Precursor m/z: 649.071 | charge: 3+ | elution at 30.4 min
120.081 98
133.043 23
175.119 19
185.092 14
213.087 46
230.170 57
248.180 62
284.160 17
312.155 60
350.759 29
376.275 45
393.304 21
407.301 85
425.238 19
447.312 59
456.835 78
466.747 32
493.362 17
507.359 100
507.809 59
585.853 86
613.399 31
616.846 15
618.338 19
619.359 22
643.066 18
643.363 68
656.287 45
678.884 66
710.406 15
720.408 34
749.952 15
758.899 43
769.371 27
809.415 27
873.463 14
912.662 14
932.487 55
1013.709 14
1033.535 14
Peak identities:
376.275	y1 +K(+229.16)
447.312	y2 +A
619.359	y4 +GD
720.408	y5 +T
932.487	y7 +PD
466.747	y7^2
1033.535	y8 +T
350.759	b2^2 +(+229.16)-K(+229.16)I
407.301	b3^2 +I
912.662	b4 +V
456.835	b4^2
1013.709	b5 +T
507.359	b5^2
613.399	b7^2 +PD
749.952	b10^2 +TGD
643.066	precursor-H2O^3
185.092	int. PD-CO
213.087	int. PD
230.170	whole tag
Proposed sequence: (+229.16)-K(+229.16)IIVTPDTGDAK(+229.16) - firm
Elemental formula: C79[13C]12H156N17[15N]3O25
Calculated monoisotopic mass: 1944.1864 Da
Share of listed intensity explained: 48%
Protein match: DNA-directed RNA polymerase subunit beta' (rpoC, A0A6P1ZI03)
Protein positions: 1163-1174
Organism: Oceanidesulfovibrio marinus

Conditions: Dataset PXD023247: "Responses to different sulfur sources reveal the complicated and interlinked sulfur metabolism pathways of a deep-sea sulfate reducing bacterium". Derived from Oceanidesulfovibrio marinus. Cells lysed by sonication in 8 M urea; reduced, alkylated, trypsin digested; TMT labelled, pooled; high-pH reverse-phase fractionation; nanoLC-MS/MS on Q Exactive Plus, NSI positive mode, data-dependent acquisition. The sample: run type: fraction series; strain: CS1; material: cells. The sample was digested using trypsin. Acquired on Q Exactive Plus with HCD.